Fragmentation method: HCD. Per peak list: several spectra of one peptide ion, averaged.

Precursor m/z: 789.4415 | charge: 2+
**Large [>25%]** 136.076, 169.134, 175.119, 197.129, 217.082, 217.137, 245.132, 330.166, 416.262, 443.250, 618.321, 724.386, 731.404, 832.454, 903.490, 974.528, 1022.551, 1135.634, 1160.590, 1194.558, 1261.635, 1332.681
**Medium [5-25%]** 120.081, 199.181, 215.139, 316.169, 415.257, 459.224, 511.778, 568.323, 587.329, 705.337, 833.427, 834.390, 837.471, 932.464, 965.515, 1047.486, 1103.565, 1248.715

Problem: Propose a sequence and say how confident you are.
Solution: SELIIGQLHNIQGR
Confidence: almost certain

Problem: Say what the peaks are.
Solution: 175.119 = y1 | 217.082 = b2 | 330.166 = b3 | 415.257 = a4 | 443.250 = b4 | 511.778 = y9 2+ | 568.323 = y10 2+ | 587.329 = y5 | 724.386 = y6 | 837.471 = y7 | 974.528 = b9-NH3 | 1022.551 = y9 | 1135.634 = y10 | 1248.715 = y11

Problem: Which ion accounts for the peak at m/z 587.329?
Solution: m/z 587.329 is identified as y5, representing the last 5 residues (NIQGR), charge 1+.